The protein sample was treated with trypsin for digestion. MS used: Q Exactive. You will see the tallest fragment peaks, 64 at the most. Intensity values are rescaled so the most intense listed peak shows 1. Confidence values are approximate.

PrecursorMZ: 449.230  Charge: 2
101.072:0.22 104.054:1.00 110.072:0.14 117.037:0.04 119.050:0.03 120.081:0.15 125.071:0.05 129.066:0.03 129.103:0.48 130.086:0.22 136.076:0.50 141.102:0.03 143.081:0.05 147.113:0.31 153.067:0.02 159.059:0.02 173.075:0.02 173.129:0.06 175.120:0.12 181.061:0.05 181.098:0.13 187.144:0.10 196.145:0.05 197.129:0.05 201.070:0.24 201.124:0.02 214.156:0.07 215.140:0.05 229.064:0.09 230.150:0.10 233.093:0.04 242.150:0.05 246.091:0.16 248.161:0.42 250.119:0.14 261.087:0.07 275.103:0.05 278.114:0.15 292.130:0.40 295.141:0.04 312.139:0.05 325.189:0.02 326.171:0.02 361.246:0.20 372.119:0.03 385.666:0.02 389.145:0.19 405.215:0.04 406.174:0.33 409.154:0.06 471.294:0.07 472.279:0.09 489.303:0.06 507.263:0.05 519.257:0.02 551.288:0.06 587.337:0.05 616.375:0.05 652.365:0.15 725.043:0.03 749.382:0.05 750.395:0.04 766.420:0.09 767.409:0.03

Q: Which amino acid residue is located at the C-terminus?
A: It is lysine (K).

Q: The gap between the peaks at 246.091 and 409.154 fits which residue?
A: The separation is 163.063, consistent with tyrosine (Y) at residue mass 163.063.

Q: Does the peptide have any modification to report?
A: Modifications to report: none.

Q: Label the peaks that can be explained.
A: y1 +K at 147.11; y2 +T at 248.16; y3 +I at 361.25; y4 +Q at 489.30; y5 +Y at 652.37; b2 +MN at 246.09; b3 +Y at 409.15; y1-H2O at 129.10; y1-NH3 at 130.09; y2-H2O at 230.15; y4-H2O at 471.29; y4-NH3 at 472.28; y6-NH3 at 749.38; b2-NH3 at 229.06; internal IT-CO at 187.14; internal IT-H2O at 197.13; internal QI-CO at 214.16; internal IT at 215.14; internal QI at 242.15; internal NY-CO at 250.12; internal NY at 278.11; internal YQ at 292.13; internal YQI at 405.22; internal NYQ at 406.17; internal NYQI at 519.26; Imm-Q at 101.07; Imm-M at 104.05; Imm-Y at 136.08

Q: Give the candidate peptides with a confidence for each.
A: {"MNYQITK": "99%"}